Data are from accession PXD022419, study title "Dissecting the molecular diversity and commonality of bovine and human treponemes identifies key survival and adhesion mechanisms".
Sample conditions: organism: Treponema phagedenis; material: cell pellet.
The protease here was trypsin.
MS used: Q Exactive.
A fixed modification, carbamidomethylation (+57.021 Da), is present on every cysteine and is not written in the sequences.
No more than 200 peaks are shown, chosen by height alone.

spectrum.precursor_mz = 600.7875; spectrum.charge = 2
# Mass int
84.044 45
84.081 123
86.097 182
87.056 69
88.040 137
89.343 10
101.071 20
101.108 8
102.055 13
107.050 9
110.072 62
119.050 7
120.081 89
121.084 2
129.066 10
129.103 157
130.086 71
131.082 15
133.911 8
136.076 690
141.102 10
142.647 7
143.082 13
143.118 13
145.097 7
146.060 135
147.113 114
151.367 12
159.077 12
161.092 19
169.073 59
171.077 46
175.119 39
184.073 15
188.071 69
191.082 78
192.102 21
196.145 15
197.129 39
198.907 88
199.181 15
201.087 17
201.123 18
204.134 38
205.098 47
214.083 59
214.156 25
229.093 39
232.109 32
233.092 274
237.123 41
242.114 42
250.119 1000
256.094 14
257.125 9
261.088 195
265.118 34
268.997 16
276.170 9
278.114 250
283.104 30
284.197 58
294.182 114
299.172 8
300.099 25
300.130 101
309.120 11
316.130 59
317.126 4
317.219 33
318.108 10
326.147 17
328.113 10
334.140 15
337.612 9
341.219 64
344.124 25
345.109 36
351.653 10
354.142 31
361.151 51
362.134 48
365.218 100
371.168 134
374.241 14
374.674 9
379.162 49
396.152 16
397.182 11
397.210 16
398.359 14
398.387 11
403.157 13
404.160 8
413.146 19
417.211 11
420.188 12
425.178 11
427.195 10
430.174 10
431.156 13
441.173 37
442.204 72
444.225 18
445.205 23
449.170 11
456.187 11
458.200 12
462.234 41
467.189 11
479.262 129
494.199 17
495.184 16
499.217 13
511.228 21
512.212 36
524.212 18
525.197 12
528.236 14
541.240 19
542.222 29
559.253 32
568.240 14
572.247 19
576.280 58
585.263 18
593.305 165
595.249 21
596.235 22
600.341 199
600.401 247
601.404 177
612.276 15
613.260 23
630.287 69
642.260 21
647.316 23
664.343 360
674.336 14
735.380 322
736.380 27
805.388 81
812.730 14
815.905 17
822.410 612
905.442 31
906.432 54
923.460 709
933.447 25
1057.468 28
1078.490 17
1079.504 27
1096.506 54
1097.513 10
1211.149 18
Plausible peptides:
- NYTSAANNAFK (prob. 99%)
Modifications: none | Monoisotopic mass: 1199.5571 Da | Precursor mass error: +2.8 ppm | Share of listed intensity explained: 61% | Backbone bonds with an ion: 9 of 10 | Protein match: Uncharacterized protein (FUT82_11700, A0A0B7GUJ0) | Residues: 319-329
Labelled peaks: 84.081 = imm K-NH3, 87.056 = a(1), 101.108 = imm K, 120.081 = imm F, 121.084 = imm F isotope, 129.103 = y(1)-H2O, 130.086 = y(1)-NH3, 131.082 = internal SA-CO, 136.076 = imm Y, 143.082 = internal AA, 147.113 = y(1), 159.077 = internal SA, 229.093 = internal NN, 237.123 = internal YT-CO, 250.119 = a(2), 257.125 = internal AAN, 261.088 = b(2)-NH3, 265.118 = internal YT, 276.170 = y(2)-H2O, 278.114 = b(2), 294.182 = y(2), 300.130 = internal ANN, 361.151 = b(3)-H2O, 362.134 = b(3)-NH3, 365.218 = y(3), 371.168 = internal AANN, 379.162 = b(3), 449.170 = b(4)-NH3, 462.234 = y(9)^2, 479.262 = y(4), 576.280 = y(5)-NH3, 593.305 = y(5), 647.316 = y(6)-NH3, 664.343 = y(6), 735.380 = y(7), 736.380 = y(7) isotope, 805.388 = y(8)-NH3, 822.410 = y(8), 905.442 = y(9)-H2O, 906.432 = y(9)-NH3, 923.460 = y(9)